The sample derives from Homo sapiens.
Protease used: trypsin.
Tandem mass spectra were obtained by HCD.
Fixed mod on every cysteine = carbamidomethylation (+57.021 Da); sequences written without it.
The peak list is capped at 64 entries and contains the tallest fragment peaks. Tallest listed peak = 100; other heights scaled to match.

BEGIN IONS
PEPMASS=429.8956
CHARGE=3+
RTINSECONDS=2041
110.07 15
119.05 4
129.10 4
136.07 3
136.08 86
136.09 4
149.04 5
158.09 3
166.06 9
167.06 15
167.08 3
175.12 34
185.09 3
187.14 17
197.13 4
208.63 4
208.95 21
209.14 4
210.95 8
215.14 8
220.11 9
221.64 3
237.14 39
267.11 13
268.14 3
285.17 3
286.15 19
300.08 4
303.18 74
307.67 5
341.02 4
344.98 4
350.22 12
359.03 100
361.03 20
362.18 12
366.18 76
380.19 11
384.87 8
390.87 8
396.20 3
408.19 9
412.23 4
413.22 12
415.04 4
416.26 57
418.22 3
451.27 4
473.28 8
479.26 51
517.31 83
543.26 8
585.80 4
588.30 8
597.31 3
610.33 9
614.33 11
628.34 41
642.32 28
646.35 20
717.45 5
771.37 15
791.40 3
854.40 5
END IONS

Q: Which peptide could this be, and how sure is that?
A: VHQ[Deamidated]LYETIQR
Conf.: confident
Not ruled out: none

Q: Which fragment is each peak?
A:
  110.07 imm(H)
  136.08 imm(Y)
  158.09 y1-17
  175.12 y1
  187.14 internal TI-28
  197.13 internal TI-18
  208.63 y3^2
  209.14 a2
  215.14 internal TI
  237.14 b2
  267.11 internal HQ[Deamidated]
  285.17 y2-18
  286.15 y2-17
  303.18 y2
  366.18 b3
  380.19 internal HQ[Deamidated]L
  416.26 y3
  451.27 a4
  479.26 b4
  517.31 y4
  543.26 internal HQ[Deamidated]LY
  585.80 y9-18^2
  614.33 a5
  628.34 y5-18
  642.32 b5
  646.35 y5
  771.37 b6
  791.40 y6-18
  854.40 b7-18

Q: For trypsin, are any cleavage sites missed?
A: None.

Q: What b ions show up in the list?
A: b2, b3, b4, b5 and b6.

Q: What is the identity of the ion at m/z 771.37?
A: The identity of the m/z 771.37 peak is b6: the first 6 residues (VHQLYE), charge 1+.